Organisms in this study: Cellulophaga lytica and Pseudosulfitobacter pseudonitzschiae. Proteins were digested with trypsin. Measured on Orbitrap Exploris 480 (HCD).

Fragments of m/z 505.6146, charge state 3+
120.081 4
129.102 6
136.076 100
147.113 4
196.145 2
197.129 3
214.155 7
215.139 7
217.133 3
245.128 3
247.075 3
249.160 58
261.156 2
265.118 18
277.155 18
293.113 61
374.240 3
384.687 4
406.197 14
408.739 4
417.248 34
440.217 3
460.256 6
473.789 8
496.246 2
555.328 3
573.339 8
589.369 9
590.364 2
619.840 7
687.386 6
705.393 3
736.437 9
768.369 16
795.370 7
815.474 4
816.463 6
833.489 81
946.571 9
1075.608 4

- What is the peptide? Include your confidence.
  YLYEIPFSKLNK
Match confidence: 0.99

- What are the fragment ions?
  120.081 [immonium F] | 129.102 [y(1)-18] | 136.076 [immonium Y] | 147.113 [y(1)] | 217.133 [internal PF-28] | 245.128 [internal PF] | 249.160 [a(2)] | 261.156 [y(2)] | 265.118 [internal YE-28] | 277.155 [b(2)] | 293.113 [internal YE] | 374.240 [y(3)] | 406.197 [internal LYE] | 408.739 [y(7)-17(2+)] | 417.248 [y(7)(2+)] | 440.217 [b(3)] | 460.256 [internal PFSK] | 473.789 [y(8)(2+)] | 573.339 [internal PFSKL] | 589.369 [y(5)] | 619.840 [y(10)(2+)] | 687.386 [internal PFSKLN] | 736.437 [y(6)] | 815.474 [y(7)-18] | 816.463 [y(7)-17] | 833.489 [y(7)] | 946.571 [y(8)] | 1075.608 [y(9)]

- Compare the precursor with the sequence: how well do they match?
  The mass error is +2.6 ppm, as the calculated m/z is 505.6133.